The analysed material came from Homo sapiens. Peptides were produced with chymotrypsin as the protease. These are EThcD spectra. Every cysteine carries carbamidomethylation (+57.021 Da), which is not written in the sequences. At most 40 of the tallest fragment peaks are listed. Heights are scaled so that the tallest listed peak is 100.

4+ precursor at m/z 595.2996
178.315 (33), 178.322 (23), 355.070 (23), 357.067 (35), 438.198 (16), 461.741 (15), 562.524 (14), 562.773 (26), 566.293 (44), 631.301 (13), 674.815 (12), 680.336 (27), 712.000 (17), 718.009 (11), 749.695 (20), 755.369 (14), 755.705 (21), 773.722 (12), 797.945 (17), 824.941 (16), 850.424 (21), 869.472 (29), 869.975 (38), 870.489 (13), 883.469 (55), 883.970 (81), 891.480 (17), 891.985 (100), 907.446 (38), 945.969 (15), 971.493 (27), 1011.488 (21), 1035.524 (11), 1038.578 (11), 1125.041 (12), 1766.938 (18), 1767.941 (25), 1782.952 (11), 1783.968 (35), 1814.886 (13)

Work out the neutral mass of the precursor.
The value is 2377.169 Da, the product of (m/z − 1.00728) and 4.

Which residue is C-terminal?
L/I (leucine or isoleucine).

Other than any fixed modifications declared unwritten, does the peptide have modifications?
The answer is no.

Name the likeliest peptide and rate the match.
EYQKNNKDSHSLTTNIMEIL
Posterior probability: 99%

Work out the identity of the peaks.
[(850.424, "z15++"), (907.446, "z16++"), (971.493, "z17++"), (1035.524, "z18++"), (712.000, "b18+++"), (749.695, "b19+++"), (438.198, "c3"), (566.293, "c4"), (680.336, "c5"), (461.741, "c7++"), (562.773, "c9++"), (631.301, "c10++"), (674.815, "c11++"), (945.969, "c16++"), (1011.488, "c17++"), (755.369, "c19+++"), (1814.886, "z16+H"), (755.705, "c19+++ isotope")]

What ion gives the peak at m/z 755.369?
That peak, m/z 755.369, is c19+++: the first 19 residues (EYQKNNKDSHSLTTNIMEI), charge 3+.

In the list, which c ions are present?
c3, c4, c5, c7, c9, c10, c11, c16, c17 and c19.

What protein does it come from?
Fibrinogen alpha chain (FGA, P02671), residues 94 to 113.

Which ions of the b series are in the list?
b18 and b19.